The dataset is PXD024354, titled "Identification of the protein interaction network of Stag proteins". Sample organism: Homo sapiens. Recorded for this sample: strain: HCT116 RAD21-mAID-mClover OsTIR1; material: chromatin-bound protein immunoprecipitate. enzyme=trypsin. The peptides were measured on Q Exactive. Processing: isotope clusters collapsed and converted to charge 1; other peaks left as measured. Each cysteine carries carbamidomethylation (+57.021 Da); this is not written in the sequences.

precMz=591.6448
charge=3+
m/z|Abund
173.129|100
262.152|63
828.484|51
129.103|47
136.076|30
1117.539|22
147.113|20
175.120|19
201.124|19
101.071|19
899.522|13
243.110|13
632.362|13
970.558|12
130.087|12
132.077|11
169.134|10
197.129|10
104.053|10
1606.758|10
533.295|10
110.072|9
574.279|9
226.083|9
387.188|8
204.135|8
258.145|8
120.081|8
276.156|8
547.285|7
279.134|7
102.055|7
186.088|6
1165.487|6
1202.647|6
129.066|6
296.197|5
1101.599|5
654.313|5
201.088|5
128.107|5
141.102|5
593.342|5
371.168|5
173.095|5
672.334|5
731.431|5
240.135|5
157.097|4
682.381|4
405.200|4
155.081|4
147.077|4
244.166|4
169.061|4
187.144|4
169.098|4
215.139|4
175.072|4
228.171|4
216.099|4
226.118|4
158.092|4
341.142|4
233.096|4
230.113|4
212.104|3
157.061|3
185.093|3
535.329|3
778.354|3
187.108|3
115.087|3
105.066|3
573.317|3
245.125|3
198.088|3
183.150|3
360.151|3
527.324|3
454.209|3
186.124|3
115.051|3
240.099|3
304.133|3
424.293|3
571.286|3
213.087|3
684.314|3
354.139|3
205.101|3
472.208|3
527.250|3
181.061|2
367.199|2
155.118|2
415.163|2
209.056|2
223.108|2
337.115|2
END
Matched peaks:
* 147.11 = y1
* 276.16 = y2
* 405.20 = y3
* 533.30 = y4
* 632.36 = y5
* 731.43 = y6
* 828.48 = y7
* 899.52 = y8
* 970.56 = y9
* 1101.60 = y10
* 1202.65 = y11
* 201.12 = b2
* 571.29 = b5
* 672.33 = b6
* 129.10 = y1-H2O
* 130.09 = y1-NH3
* 258.15 = y2-H2O
* 387.19 = y3-H2O
* 173.13 = a2
* 240.14 = internal-AAP
* 296.20 = internal-PVV
* 304.13 = internal-TMA
* 371.17 = internal-NQQ
* 424.29 = internal-PVVK
* 682.38 = internal-PVVKEE
* 101.07 = imm(Q)
* 102.06 = imm(E)
* 104.05 = imm(M)
Putative peptide: TVNQQTMAAPVVKEEK [0.99]
Mods: none
Molecular formula: C75H129N21O26S
Backbone bonds with an ion: 12 of 15
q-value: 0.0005
Protein match: Protein PRRC2C (PRRC2C, Q9Y520)
Location: 1121-1136
Order not fixed by the main ion series: T1-V2, N3-Q5